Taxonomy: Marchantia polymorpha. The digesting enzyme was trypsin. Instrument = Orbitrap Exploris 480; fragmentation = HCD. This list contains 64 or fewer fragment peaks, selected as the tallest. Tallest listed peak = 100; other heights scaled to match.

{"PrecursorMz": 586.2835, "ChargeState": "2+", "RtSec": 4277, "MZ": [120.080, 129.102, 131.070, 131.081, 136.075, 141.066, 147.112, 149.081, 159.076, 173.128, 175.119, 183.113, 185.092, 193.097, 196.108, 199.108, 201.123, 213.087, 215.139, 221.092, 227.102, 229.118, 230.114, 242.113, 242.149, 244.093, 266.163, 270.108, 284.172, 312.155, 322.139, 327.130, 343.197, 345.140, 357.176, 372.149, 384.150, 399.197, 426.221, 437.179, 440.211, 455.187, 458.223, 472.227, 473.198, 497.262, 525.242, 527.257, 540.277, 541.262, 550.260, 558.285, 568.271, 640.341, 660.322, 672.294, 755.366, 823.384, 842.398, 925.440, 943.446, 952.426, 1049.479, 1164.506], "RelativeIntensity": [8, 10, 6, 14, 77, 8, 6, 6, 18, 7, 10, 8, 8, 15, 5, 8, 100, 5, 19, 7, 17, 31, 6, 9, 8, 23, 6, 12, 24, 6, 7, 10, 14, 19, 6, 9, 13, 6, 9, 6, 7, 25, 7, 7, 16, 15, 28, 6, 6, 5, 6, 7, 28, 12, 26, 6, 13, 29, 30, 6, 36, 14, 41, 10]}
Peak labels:
147.11,y1
284.17,y2
399.20,y3
527.26,y4
640.34,y5
755.37,y6
842.40,y7
943.45,y8
472.23,y8^2
229.12,b2
129.10,y1-18
266.16,y2-18
925.44,y8-18
312.16,b3-18
201.12,a2
357.18,int. DLQ
ID: DLTSDLQDHK
Est. probability: 99%
Molecular formula: C48H78N14O20
Calculated mass: 1170.5517 Da
Bonds covered: 8 of 9
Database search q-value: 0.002
Precursor neutral mass: 1170.552 Da
Cleavage: one end was not made by the enzyme